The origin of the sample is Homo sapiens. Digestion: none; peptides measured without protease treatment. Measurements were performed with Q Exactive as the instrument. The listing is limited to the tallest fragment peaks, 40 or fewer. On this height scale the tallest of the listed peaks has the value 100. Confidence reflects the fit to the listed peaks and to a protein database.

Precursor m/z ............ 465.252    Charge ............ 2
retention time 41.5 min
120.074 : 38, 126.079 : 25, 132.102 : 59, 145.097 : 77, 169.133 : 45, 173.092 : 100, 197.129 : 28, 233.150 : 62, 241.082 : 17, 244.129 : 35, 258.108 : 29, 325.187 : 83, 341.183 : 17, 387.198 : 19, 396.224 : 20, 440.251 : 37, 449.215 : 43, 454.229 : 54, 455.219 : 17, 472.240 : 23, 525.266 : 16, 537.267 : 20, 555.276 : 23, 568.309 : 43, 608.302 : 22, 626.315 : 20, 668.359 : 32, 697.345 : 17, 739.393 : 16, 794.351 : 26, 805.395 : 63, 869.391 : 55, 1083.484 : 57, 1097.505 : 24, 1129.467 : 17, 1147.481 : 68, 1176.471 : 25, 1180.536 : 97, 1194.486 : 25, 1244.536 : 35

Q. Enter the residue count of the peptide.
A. It contains 9 residues.

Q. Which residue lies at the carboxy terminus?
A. Leucine or isoleucine, written L/I.

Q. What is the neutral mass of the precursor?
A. Neutral mass: 928.489 Da; formula: (m/z − 1.00728) × 2.

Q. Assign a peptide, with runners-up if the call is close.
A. TAAPVQETL [99%]

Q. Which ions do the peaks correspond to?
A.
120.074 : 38 [?], 126.079 : 25 [?], 132.102 : 59 [y1], 145.097 : 77 [a2], 169.133 : 45 [?], 173.092 : 100 [b2], 197.129 : 28 [?], 233.150 : 62 [y2], 241.082 : 17 [?], 244.129 : 35 [b3], 258.108 : 29 [?], 325.187 : 83 [int PVQ], 341.183 : 17 [b4], 387.198 : 19 [?], 396.224 : 20 [int APVQ], 440.251 : 37 [b5], 449.215 : 43 [?], 454.229 : 54 [int PVQE], 455.219 : 17 [?], 472.240 : 23 [y4-H2O], 525.266 : 16 [?], 537.267 : 20 [?], 555.276 : 23 [int PVQET], 568.309 : 43 [b6], 608.302 : 22 [?], 626.315 : 20 [?], 668.359 : 32 [y6-H2O], 697.345 : 17 [?], 739.393 : 16 [y7-H2O], 794.351 : 26 [?], 805.395 : 63 [?], 869.391 : 55 [?], 1083.484 : 57 [?], 1097.505 : 24 [?], 1129.467 : 17 [?], 1147.481 : 68 [?], 1176.471 : 25 [?], 1180.536 : 97 [?], 1194.486 : 25 [?], 1244.536 : 35 [?]

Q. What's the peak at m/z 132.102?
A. The signal at m/z 132.102 corresponds to y1, namely the last residue (L), charge 1+.

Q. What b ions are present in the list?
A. b2, b3, b4, b5 and b6.

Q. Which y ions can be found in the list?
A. y1 and y2.